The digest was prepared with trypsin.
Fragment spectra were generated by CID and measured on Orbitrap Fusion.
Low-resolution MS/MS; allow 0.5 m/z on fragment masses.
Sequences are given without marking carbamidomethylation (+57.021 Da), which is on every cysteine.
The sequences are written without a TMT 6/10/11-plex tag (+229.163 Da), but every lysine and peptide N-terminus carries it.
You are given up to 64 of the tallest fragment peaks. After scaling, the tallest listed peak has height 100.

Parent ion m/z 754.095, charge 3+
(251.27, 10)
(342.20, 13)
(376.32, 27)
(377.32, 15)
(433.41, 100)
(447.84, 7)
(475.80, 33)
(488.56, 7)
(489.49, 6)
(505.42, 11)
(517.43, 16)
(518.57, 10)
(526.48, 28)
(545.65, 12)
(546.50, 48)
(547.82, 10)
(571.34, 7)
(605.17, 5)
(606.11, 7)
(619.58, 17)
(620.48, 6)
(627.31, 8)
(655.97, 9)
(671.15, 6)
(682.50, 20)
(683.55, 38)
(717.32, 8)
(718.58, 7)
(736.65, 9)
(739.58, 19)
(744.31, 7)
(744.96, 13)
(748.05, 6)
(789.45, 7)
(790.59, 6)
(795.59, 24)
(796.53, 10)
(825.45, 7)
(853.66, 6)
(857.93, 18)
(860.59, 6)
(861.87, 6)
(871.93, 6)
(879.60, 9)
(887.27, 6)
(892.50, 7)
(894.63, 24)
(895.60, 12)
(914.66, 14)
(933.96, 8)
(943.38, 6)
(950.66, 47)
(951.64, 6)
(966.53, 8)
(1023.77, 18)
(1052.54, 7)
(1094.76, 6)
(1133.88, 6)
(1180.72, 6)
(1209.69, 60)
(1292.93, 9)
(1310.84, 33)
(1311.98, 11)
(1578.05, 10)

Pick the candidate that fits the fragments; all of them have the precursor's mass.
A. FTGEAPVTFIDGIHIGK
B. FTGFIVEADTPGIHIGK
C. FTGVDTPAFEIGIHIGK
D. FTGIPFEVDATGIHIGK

B; FTGFIVEADTPGIHIGK. Ion matches (b and y): 14 for A, 23 for B, 14 for C and 15 for D.

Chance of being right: 99%
Ions assigned: {"y1": 376.32, "y2": 433.41, "b6++": 447.84, "y7++": 475.80, "b3-H2O or y8-H2O++": 517.43, "y8++": 526.48, "y3": 546.50, "b8++": 547.82, "y10++": 619.58, "b10++": 655.97, "b4": 682.50, "y4": 683.55, "b13++": 789.45, "b5": 795.59, "y6": 853.66, "b14++": 857.93, "b6": 894.63, "b6 iso1": 895.60, "b15++": 914.66, "b16++": 943.38, "y7": 950.66, "y7 iso1": 951.64, "b7": 1023.77, "b8": 1094.76, "b9": 1209.69, "b10": 1310.84, "b10 iso1": 1311.98, "b13": 1578.05}